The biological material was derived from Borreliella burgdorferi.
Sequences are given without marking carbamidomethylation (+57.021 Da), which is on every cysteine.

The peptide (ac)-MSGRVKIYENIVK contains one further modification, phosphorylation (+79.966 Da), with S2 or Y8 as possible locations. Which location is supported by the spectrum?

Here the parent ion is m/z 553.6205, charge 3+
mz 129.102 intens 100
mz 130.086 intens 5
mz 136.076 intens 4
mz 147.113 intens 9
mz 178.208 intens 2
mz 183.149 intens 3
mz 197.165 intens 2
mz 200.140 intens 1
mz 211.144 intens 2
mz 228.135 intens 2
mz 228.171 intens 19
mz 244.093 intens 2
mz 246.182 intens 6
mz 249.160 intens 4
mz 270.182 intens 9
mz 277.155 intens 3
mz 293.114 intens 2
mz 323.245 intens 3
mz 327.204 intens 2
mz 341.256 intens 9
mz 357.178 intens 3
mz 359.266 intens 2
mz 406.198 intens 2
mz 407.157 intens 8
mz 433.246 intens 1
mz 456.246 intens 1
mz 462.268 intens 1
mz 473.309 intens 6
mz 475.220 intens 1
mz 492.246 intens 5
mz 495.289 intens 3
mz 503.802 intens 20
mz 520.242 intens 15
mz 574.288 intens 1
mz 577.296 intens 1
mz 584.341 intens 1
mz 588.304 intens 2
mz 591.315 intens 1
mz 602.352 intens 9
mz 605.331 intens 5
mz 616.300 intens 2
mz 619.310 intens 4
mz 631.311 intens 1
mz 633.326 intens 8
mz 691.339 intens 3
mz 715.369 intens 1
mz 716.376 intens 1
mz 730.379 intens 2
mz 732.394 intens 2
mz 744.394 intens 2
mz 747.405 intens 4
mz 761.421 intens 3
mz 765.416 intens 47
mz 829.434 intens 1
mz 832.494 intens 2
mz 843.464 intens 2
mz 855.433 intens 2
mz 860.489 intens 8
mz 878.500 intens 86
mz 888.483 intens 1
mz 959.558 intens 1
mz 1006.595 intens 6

Modification at S2 explains y8++ at 503.802, y6+ at 765.416 and y7+ at 878.500; modification at Y8 does not. Site = S2; peptide = (ac)-MS(ph)GRVKIYENIVK.

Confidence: almost certain, 99%
Assigned peaks: 147.113: y1+, 246.182: y2+, 359.266: y3+, 473.309: y4+, 602.352: y5+, 765.416: y6+, 878.500: y7+, 1006.595: y8+, 503.802: y8++, 129.102: y1-H2O+, 130.086: y1-NH3+, 228.171: y2-H2O+, 341.256: y3-H2O+, 584.341: y5-H2O+, 747.405: y6-H2O+, 860.489: y7-H2O+, 495.289: y8-NH3++, 520.242: b8-H2O++, 200.140: internal-NI-CO, 228.135: internal-NI, 244.093: internal-EN, 249.160: internal-IY-CO, 277.155: internal-IY, 293.114: internal-YE, 327.204: internal-NIV, 357.178: internal-ENI, 406.198: internal-IYE, 407.157: internal-YEN, 456.246: internal-ENIV, 136.076: Y immonium